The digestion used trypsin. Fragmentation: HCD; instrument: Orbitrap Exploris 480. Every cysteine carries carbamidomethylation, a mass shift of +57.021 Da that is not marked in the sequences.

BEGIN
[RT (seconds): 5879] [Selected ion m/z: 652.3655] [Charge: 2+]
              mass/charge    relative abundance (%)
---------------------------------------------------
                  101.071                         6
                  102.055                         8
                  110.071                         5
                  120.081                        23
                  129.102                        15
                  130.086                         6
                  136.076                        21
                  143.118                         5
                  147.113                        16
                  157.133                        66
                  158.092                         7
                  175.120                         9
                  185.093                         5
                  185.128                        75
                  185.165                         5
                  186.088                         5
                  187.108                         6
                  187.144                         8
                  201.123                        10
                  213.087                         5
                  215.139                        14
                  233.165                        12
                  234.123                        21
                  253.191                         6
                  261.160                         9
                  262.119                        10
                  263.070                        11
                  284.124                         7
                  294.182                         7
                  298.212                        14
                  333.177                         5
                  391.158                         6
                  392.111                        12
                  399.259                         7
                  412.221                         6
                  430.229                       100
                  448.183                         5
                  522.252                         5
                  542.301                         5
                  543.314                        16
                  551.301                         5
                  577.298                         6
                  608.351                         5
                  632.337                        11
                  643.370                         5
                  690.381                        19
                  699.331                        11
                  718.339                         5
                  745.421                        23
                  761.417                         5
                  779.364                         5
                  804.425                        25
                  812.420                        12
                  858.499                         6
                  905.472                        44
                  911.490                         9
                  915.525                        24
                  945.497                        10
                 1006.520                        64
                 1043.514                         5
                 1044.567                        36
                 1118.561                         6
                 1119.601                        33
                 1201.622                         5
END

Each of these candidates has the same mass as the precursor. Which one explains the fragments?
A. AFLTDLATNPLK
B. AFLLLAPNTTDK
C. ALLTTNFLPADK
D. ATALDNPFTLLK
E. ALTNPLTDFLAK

The answer is ALLTTNFLPADK, option C.

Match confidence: very high, 99%
Peaks accounted for: 430.229 = y4 | 185.128 = b2 | 157.133 = a2 | 1006.520 = y9 | 905.472 = y8 | 1119.601 = y10 | 804.425 = y7 | 120.081 = imm(F) | 690.381 = y6 | 147.113 = y1 | 543.314 = y5 | 129.102 = y1-H2O | 215.139 = internal-LT | 298.212 = b3 | 233.165 = internal-FL-CO | 261.160 = internal-FL | 187.144 = internal-LT-CO | 399.259 = b4 | 284.124 = internal-PAD | 412.221 = y4-H2O | 130.086 = y1-NH3 | 333.177 = y3 | 761.417 = b7 | 551.301 = y10-H2O(2+)
Probable second peptide in the scan: NFEGIITNLER, 2+, precursor 653.34. Ions: 175.120 = y1 | 262.119 = b2 | 391.158 = b3 | 448.183 = b4 | 632.337 = y5 | 745.421 = y6 | 858.499 = y7 | 915.525 = y8 | 1044.567 = y9